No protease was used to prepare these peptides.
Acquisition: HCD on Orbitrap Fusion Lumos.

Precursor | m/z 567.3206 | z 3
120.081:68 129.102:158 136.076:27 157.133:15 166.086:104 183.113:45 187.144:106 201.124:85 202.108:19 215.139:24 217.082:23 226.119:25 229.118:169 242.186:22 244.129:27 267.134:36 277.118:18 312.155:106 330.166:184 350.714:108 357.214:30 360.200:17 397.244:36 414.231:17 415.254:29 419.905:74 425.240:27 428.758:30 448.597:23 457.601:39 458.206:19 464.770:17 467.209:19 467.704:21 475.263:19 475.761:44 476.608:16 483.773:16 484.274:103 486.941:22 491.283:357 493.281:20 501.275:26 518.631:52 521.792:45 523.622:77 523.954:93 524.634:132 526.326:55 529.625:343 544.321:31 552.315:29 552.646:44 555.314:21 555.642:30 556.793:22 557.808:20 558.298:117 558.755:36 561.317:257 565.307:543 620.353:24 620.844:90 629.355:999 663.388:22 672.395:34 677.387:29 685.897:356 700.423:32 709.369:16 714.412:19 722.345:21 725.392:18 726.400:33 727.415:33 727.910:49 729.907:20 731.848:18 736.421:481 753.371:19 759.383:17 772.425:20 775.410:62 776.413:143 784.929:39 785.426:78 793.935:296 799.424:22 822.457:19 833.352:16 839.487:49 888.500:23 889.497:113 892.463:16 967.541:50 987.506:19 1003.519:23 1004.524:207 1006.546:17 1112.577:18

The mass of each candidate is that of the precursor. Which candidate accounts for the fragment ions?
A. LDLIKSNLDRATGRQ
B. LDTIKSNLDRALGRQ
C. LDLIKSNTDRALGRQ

Answer B: LDTIKSNLDRALGRQ. Ion types: b and y; matched: 5 for A, 14 for B and 7 for C.

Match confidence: confident, 99%
Fragment annotation:
- 629.355: y11++
- 565.307: y10++
- 736.421: y13++
- 491.283: y13+++
- 685.897: y12++
- 529.625: y14+++
- 793.935: y14++
- 561.317: parent-H2O+++
- 330.166: b3+
- 229.118: b2+
- 350.714: y6++
- 312.155: b3-H2O+
- 187.144: internal-TI-CO
- 620.844: y11-NH3++
- 201.124: a2+
- 785.426: y14-NH3++
- 727.910: y13-NH3++
- 521.792: y9++
- 457.601: y12+++
- 784.929: y14-H2O++
- 727.415: y13-H2O++
- 700.423: y6+
- 544.321: y5+
- 677.387: y12-NH3++
- 425.240: b4-H2O+
- 620.353: y11-H2O++
- 215.139: internal-TI
- 217.082: internal-DT
- 556.793: y10-NH3++
- 242.186: internal-IK
- 772.425: b7+
- 1112.577: y10-NH3+
- 360.200: y3+
- 464.770: y8++